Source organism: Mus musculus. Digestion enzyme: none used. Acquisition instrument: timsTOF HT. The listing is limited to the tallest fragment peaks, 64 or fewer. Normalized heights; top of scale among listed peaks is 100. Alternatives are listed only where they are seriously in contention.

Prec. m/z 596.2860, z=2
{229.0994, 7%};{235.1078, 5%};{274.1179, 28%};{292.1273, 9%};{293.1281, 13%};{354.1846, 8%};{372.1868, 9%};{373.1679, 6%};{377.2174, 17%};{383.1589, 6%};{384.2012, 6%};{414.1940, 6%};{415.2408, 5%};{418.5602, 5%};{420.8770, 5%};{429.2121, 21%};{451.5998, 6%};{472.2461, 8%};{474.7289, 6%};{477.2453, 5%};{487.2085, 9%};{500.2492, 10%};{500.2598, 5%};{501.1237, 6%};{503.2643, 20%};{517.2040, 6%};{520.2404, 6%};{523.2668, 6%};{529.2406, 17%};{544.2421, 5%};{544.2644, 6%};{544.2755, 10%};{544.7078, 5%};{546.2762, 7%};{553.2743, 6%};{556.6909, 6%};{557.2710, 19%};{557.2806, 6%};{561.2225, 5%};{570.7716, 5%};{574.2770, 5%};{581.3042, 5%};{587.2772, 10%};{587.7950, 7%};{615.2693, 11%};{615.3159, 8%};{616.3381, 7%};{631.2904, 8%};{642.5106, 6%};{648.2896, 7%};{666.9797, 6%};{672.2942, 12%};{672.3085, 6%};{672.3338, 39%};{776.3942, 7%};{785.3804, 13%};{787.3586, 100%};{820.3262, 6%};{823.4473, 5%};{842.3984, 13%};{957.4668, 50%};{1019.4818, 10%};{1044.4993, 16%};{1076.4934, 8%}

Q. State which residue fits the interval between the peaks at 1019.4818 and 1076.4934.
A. The step is 57.0116; glycine (G) has residue mass 57.0215 and matches it.

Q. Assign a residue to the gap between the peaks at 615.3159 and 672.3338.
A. Subtraction gives 57.0179, which matches the residue mass of glycine (G) (57.0215).

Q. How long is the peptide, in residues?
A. Number of residues: 13.

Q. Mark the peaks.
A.
* 544.28 = y6
* 615.32 = y7
* 672.33 = y8
* 787.36 = y9
* 957.47 = y11
* 1044.50 = y12
* 235.11 = b2
* 292.13 = b3
* 520.24 = b5
* 776.39 = b8
* 474.73 = b10 2+
* 1019.48 = b11
* 1076.49 = b12
* 274.12 = b3-H2O
* 587.28 = parent-H2O 2+
* 372.19 = internal-DGAK

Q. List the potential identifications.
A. FSGLDGAKGDAGP, 99%

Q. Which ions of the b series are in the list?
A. b2, b3, b5, b8, b10, b11 and b12.

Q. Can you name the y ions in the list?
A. y6, y7, y8, y9, y11 and y12.

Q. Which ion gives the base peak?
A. That's y9 at m/z 787.3586, in other words the last 9 residues (DGAKGDAGP), charge 1+.